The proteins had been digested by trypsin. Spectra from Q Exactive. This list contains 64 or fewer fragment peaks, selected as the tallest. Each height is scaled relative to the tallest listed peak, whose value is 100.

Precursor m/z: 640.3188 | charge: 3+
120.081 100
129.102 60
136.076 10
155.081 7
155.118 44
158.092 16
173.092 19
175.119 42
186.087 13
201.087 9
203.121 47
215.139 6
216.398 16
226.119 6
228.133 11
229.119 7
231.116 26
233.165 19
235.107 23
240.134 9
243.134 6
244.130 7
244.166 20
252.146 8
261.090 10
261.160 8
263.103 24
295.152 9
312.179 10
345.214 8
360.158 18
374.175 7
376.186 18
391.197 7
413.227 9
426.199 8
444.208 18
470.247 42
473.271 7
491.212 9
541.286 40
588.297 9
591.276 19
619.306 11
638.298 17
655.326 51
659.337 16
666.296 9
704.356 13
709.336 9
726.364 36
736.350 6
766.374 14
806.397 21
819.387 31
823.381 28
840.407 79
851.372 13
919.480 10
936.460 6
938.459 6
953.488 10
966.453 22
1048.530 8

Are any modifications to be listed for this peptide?
Negative.

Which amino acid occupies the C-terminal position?
Arginine, written R.

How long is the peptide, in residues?
Residue count: 17.

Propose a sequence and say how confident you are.
- AEKDFIDFINANAGTHR [0.99]

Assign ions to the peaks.
imm(F) = 120.081 | y1-NH3 = 158.092 | a2 = 173.092 | y1 = 175.119 | int NA = 186.087 | b2 = 201.087 | int IN = 228.133 | int ID = 229.119 | int FI-CO = 233.165 | int DF-CO = 235.107 | int KD = 244.130 | int FI = 261.160 | int DF = 263.103 | y2-NH3 = 295.152 | y2 = 312.179 | int DFI = 376.186 | int KDF = 391.197 | y3 = 413.227 | b4-H2O = 426.199 | b4 = 444.208 | y4 = 470.247 | int DFID = 491.212 | y5 = 541.286 | b5 = 591.276 | y6-NH3 = 638.298 | y6 = 655.326 | b6 = 704.356 | y7-NH3 = 709.336 | y7 = 726.364 | b7 = 819.387 | y8-NH3 = 823.381 | y8 = 840.407 | y9-NH3 = 936.460 | a8 = 938.459 | y9 = 953.488 | b8 = 966.453

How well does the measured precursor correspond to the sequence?
By calculation the m/z is 640.3184, which means an error of +0.6 ppm.

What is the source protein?
protein disulfide-isomerase (AA0117_g3566, A0A4Q4NMF1, Alternaria alternata), residues 239 to 255 (other genes whose proteins hold it: 1).